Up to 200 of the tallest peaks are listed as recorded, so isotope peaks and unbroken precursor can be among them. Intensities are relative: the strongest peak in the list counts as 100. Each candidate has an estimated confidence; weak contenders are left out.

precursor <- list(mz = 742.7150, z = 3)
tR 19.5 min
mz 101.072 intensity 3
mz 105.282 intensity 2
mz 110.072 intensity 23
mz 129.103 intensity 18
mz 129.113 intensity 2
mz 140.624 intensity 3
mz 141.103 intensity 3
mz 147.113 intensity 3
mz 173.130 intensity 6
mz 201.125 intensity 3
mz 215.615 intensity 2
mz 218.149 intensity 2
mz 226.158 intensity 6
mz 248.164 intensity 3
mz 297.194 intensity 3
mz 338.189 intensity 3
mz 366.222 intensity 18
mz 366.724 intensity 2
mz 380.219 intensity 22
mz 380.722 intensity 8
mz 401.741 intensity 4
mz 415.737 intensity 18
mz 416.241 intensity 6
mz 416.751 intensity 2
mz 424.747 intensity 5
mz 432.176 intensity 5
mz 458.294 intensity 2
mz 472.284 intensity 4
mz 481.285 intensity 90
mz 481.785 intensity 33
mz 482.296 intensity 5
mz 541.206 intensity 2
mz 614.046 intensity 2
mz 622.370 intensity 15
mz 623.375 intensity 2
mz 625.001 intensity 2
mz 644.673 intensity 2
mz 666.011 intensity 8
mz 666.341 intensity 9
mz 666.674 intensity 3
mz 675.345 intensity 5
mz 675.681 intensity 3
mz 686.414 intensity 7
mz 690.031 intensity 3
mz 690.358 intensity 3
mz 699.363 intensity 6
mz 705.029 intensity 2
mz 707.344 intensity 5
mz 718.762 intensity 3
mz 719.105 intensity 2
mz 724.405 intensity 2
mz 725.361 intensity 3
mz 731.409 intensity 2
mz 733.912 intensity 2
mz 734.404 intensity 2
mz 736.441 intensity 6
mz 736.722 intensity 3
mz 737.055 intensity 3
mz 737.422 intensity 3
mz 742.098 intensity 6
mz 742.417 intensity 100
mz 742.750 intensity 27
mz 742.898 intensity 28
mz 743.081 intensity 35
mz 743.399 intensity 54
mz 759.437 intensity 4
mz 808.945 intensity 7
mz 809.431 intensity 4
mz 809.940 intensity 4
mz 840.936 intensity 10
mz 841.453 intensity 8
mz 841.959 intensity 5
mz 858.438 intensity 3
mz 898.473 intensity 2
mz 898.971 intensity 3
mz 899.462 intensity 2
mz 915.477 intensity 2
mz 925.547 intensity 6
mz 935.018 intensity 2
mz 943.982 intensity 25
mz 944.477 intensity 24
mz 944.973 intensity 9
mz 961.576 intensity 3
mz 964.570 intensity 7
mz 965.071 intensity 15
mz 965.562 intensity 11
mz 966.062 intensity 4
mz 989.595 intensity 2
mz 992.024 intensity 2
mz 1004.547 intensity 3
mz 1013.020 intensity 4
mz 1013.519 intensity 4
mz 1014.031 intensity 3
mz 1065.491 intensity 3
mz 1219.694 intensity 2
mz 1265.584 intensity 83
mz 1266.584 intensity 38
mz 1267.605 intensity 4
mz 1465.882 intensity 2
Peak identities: [(961.576, "y9"), (481.285, "y9(2+)"), (898.971, "y16(2+)"), (201.125, "b2"), (1265.584, "b11"), (915.477, "b16(2+)"), (943.982, "b17(2+)"), (472.284, "y9-18(2+)"), (173.130, "a2"), (736.722, "precursor-18(3+)"), (622.370, "int. PRTPLG"), (101.072, "imm. Q"), (110.072, "imm. H"), (481.785, "y9(2+) isotope"), (623.375, "int. PRTPLG isotope"), (737.055, "precursor-18(3+) isotope"), (944.477, "b17(2+) isotope"), (944.973, "b17(2+) 2nd isotope"), (1266.584, "b11 isotope")]
Call: SLQTSQREYGDPRTPLGHAL (90%)
Chemical formula: C95H152N30O32
Monoisotopic mass: 2225.1189 Da
Explained intensity: 38%
Bond coverage: 5 of 19
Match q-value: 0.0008
Source protein: 6-hydroxymethylpterin diphosphokinase MptE-like (DEACI_2056, A0A8S0WI92)
Position in protein: 637-656

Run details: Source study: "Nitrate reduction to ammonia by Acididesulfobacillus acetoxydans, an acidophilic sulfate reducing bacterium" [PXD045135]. Sample origin: Acididesulfobacillus acetoxydans. Recorded for this sample: strain: DSM 29876; material: cells; medium: anoxic basal medium with glycerol and yeast extract; time: mid-exponential phase; treatment: sulfate as electron acceptor (20 mM sulfate). Enzyme used for proteolysis: trypsin. The measurements used Orbitrap Exploris 480 as the mass spectrometer and HCD for fragmentation.